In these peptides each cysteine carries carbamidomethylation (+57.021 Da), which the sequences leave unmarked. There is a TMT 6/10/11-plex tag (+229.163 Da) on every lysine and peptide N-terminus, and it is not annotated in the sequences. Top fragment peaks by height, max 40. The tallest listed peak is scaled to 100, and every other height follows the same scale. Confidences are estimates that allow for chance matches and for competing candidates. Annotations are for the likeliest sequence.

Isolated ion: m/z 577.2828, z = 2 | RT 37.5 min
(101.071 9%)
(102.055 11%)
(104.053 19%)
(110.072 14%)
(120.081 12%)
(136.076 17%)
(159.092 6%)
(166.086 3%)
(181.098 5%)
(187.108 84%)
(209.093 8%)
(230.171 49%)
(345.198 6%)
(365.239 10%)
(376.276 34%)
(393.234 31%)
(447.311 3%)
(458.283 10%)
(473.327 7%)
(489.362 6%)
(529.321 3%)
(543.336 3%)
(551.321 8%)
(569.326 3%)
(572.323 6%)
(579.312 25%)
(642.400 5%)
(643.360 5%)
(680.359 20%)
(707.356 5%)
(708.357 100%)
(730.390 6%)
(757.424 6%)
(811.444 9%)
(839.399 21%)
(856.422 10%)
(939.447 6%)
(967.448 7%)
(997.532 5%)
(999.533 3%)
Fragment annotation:
y2 +PA: 187.108
b1 +Y: 393.234
b2 +W: 579.312
b3 +E: 708.357
b4 +M: 839.399
b5 +Q: 967.448
a1: 365.239
a2: 551.321
a3: 680.359
Imm-Q: 101.071
Imm-E: 102.055
Imm-M: 104.053
Imm-Y: 136.076
Imm-W: 159.092
intact tag: 230.171
Likeliest peptide: YWEMQPA
Conf.: highly likely
Modifications: only the fixed ones | Monoisotopic mass: 1152.5477 Da | Share of listed intensity explained: 70% | Backbone bonds with an ion: 5 of 6 | Observed mass: 1152.551 Da

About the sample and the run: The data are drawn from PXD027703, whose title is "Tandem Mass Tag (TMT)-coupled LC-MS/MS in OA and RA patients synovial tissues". Taxonomy: Homo sapiens. Experimental condition: run type: fraction series; material: synovial tissue; mixed groups: rheumatoid arthritis pools and osteoarthritis pools; extract: high pH reversed-phase peptide fraction. Proteolytic enzyme: trypsin. MS2 spectra: HCD, acquired on Q Exactive.